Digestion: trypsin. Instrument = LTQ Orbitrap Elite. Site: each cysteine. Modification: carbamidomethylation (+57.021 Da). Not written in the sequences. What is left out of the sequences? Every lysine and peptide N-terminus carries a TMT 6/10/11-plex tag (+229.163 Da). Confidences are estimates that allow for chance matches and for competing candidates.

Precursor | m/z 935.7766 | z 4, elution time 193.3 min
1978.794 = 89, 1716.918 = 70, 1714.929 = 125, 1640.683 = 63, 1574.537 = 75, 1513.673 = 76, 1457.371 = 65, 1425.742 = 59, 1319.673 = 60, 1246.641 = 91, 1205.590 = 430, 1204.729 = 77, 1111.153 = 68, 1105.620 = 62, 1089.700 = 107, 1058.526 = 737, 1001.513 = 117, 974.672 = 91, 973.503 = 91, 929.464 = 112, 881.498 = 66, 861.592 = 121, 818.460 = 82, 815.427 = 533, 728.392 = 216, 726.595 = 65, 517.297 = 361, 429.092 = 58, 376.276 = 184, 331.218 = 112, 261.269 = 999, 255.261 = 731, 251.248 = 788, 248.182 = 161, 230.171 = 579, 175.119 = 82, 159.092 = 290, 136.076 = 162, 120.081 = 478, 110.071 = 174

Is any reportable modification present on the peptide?
No.

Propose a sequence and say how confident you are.
TWPNSWGFLTTPYGELVKDDIQKK, 0.99

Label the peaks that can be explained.
mz,ion
120.081,immonium F
136.076,immonium Y
159.092,immonium W
230.171,cleaved tag
331.218,b1
376.276,y1
517.297,b2
728.392,b4
815.427,b5
861.592,y3
974.672,y4
1058.526,b7
1089.700,y5
1204.729,y6
1205.590,b8

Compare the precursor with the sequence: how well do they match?
Against the calculated m/z of 935.7772, the error is -0.6 ppm.